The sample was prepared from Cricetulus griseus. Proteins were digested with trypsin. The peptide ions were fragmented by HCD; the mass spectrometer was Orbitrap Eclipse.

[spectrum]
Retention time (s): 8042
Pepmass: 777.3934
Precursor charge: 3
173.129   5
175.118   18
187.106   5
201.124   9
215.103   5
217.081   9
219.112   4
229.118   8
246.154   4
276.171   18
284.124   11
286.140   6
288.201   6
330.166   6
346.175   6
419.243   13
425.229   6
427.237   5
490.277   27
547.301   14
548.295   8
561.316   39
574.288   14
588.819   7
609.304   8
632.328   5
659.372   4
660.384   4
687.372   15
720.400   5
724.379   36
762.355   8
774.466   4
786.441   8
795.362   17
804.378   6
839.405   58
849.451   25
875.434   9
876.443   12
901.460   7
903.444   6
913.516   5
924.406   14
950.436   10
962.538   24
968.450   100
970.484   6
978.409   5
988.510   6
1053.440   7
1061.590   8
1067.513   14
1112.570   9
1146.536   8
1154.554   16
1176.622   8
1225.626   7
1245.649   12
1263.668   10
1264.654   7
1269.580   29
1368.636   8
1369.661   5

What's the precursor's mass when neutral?
It is 2329.158 Da, since (m/z − 1.00728) × 3 gives that value.

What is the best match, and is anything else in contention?
- FKPFTVEIVDSVEDYAAMLR (confident)

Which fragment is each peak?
[(173.129, "int TV-CO"), (175.118, "y1"), (187.106, "int SV"), (201.124, "int TV"), (215.103, "int VD"), (229.118, "int VE"), (276.171, "b2"), (288.201, "y2"), (330.166, "int TVE"), (346.175, "int PFT"), (419.243, "y3"), (425.229, "b7²⁺"), (490.277, "y4"), (561.316, "y5"), (574.288, "int PFTVE"), (588.819, "b10²⁺"), (632.328, "b11²⁺"), (687.372, "int PFTVEI"), (720.400, "b6"), (724.379, "y6"), (839.405, "y7"), (849.451, "b7"), (876.443, "b15-H2O²⁺"), (950.436, "y8-H2O"), (962.538, "b8"), (968.450, "y8"), (970.484, "y17-H2O²⁺"), (1061.590, "b9"), (1067.513, "y9"), (1154.554, "y10"), (1176.622, "b10"), (1245.649, "b11-H2O"), (1263.668, "b11"), (1269.580, "y11"), (1368.636, "y12")]

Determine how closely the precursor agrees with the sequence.
The calculated m/z is 777.3961, so the error is -3.5 ppm.

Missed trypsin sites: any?
The peptide contains none.

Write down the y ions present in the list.
y1, y2, y3, y4, y5, y6, y7, y8, y9, y10, y11 and y12.

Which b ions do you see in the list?
b2, b6, b7, b8, b9, b10 and b11.